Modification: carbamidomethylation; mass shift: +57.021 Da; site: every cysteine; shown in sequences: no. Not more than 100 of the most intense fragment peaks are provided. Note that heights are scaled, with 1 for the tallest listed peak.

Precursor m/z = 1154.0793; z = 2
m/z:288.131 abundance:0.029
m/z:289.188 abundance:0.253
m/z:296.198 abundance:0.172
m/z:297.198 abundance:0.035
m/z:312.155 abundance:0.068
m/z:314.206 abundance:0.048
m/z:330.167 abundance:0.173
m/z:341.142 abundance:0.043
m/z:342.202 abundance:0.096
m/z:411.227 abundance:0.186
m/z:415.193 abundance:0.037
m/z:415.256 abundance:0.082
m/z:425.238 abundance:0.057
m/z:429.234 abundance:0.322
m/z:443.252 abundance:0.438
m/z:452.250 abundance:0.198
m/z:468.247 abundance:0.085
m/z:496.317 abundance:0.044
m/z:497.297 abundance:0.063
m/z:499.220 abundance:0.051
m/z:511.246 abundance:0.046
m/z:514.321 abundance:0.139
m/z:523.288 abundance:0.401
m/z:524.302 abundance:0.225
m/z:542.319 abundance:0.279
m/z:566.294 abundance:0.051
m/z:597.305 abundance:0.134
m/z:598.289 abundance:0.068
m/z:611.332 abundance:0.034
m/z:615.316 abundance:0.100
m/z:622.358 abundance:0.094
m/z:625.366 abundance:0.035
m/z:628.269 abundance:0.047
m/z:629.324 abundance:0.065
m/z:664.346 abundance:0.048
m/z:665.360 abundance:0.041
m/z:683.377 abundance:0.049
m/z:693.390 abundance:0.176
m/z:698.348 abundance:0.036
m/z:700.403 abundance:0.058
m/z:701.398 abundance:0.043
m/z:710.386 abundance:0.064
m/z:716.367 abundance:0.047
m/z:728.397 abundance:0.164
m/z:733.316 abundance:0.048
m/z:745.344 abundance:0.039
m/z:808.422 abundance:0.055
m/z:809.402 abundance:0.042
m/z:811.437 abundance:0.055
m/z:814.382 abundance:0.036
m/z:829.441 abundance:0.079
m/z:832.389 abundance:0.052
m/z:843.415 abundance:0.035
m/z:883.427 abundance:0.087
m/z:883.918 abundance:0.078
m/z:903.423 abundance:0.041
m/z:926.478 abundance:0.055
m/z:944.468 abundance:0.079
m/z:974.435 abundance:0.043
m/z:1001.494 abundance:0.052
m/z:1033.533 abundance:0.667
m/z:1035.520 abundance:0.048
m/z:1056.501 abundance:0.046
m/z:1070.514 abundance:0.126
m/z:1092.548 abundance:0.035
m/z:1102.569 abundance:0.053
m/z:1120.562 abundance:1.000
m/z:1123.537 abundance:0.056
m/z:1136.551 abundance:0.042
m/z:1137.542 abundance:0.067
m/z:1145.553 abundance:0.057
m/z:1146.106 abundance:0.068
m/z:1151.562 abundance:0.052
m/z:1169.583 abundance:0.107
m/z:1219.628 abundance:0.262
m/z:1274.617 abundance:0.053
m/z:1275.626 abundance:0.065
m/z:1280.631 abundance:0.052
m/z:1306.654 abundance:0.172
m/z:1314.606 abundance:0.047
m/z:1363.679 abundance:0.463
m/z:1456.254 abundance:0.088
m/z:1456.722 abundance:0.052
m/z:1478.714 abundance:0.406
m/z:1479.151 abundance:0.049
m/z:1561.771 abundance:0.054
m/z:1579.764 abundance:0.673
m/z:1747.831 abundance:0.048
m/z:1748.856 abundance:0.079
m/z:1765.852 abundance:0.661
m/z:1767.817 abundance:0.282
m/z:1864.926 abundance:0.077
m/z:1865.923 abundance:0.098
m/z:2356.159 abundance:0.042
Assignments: {"y_3 +AAK": 289.188, "y_4 +Y": 452.250, "y_5 +A": 523.288, "y_6 +V": 622.358, "y_7 +A": 693.390, "y_8 +D": 808.422, "y_10 +PQ": 1033.533, "y_11 +S": 1120.562, "y_12 +V": 1219.628, "y_13 +S": 1306.654, "y_14 +G": 1363.679, "y_15 +D": 1478.714, "y_16 +T": 1579.764, "y_17 +W": 1765.852, "y_17++": 883.427, "y_18 +V": 1864.926, "b_3 +LSL": 314.206, "b_4 +E": 443.252, "b_5 +V": 542.319, "b_6 +W": 728.397, "b_7 +T": 829.441, "b_8 +D": 944.468, "b_9 +G": 1001.494, "b_12 +SVS": 1274.617, "y_11-H2O": 1102.569, "y_16-H2O": 1561.771, "y_17-H2O": 1747.831, "b_3-H2O": 296.198, "b_4-H2O": 425.238, "b_5-H2O": 524.302, "b_6-H2O": 710.386, "b_7-H2O": 811.437, "b_8-H2O": 926.478, "b_10-H2O": 1070.514, "b_11-H2O": 1169.583, "b_17-NH3": 1767.817, "a_4": 415.256, "a_5": 514.321, "a_6": 700.403, "prec-NH3++": 1145.553, "internal SLE-H2O": 312.155, "internal SLE": 330.167, "internal LEV": 342.202, "internal SLEV": 429.234, "b_12 iso1": 1275.626, "y_18 iso1": 1865.923}
Potential peptides: {"LSLEVWTDGSVSPQDAVAYAAK": "99%"}
Modified residues: none
Precursor error: +0.4 ppm
Intensity explained: 78%
Backbone bonds with an ion: 16 of 21
Species: Myxococcus xanthus
Measured neutral mass: 2306.144 Da

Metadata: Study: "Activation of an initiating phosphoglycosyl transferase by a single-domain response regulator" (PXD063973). The biological source of the sample is Myxococcus xanthus DK 1622. Sample details: strain: DK1622 background; material: cells. The protease used was trypsin. For these measurements the instrument was Orbitrap Exploris 480 and fragmentation was done by HCD.